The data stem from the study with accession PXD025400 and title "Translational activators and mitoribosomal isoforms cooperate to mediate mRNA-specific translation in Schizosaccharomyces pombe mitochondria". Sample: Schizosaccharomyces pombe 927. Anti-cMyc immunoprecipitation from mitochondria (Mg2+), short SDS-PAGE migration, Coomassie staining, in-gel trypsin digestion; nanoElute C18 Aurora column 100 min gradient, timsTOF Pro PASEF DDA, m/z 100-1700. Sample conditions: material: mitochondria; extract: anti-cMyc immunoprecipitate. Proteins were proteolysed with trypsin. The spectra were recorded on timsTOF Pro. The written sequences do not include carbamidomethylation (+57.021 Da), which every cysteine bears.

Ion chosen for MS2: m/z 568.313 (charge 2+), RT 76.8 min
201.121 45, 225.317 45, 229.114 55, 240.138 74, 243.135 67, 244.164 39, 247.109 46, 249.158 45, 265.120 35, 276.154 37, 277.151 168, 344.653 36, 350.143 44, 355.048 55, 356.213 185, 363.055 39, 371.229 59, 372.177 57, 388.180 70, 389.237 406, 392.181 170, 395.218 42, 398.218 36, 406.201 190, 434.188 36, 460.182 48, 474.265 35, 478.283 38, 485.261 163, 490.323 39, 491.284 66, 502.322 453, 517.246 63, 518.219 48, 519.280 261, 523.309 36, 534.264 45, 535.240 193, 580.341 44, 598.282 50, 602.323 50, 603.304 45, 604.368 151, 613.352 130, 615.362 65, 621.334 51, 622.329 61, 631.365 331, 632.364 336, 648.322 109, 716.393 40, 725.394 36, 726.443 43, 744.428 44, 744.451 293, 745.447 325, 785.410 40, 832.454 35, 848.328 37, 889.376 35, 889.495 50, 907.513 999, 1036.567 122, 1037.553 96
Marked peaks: 276.154 [y2+]; 389.237 [y3+]; 502.322 [y4+]; 631.365 [y5+]; 744.451 [y6+]; 907.513 [y7+]; 1036.567 [y8+]; 229.114 [b2+]; 392.181 [b3+]; 371.229 [y3-H2O+]; 613.352 [y5-H2O+]; 726.443 [y6-H2O+]; 889.495 [y7-H2O+]; 201.121 [a2+]; 243.135 [int LE]; 485.261 [int ELLE]; 519.280 [int YLEL]; 535.240 [int EYLE]
Proposed peptide: VEYLELLEK
Certainty: 99%
PTMs: none
Formula: C53H86N10O17
Theoretical neutral mass: 1134.6172 Da
Intensity explained: 54%
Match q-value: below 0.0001
Protein's organism: Schizosaccharomyces pombe
Precursor neutral mass: 1134.611 Da
Residues whose order the peaks leave open: E8-K9